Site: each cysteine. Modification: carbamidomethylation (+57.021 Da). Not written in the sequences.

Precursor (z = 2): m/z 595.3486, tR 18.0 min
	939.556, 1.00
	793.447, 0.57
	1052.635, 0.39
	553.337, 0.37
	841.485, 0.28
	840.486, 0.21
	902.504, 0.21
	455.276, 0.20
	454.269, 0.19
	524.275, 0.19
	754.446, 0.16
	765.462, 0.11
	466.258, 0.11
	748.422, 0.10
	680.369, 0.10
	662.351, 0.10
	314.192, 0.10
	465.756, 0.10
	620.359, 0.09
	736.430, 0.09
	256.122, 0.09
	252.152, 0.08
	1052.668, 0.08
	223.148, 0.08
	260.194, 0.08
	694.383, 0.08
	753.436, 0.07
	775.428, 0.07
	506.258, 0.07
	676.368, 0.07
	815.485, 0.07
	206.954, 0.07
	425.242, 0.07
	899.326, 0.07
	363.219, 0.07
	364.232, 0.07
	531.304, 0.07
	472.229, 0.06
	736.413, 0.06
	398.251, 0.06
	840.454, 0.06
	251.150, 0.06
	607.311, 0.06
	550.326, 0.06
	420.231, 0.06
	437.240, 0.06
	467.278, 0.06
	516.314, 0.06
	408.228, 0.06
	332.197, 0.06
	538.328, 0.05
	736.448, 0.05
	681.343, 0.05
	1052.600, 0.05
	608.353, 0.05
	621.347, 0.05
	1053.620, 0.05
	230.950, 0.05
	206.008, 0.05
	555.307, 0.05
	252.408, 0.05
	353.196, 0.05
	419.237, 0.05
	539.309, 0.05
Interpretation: HIVSSIVGHLK, firm, 99%
Calculated mass: 1188.6979 Da
Mass error: -12.8 ppm
Observed mass: 1188.683 Da
Residues whose order the peaks leave open: L10-K11
Ion assignments: y9 at 939.556 | b8 at 793.447 | y10 at 1052.635 | y5 at 553.337 | y8 at 840.486 | y4 at 454.269 | b5 at 524.275 | b9²⁺ isotope at 466.258 | b9²⁺ at 465.756 | b7 at 736.430 | y2 at 260.194 | b8-H2O at 775.428 | b5-H2O at 506.258 | b2 at 251.150 | b4 at 437.240 | b4-H2O at 419.237

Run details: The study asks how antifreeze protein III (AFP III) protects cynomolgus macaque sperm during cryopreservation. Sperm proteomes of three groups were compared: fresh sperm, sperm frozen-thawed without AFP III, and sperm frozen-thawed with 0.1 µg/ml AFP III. Conditions of this sample: organism: Macaca fascicularis; material: sperm. Protease: trypsin. Instrument for these spectra: timsTOF Pro.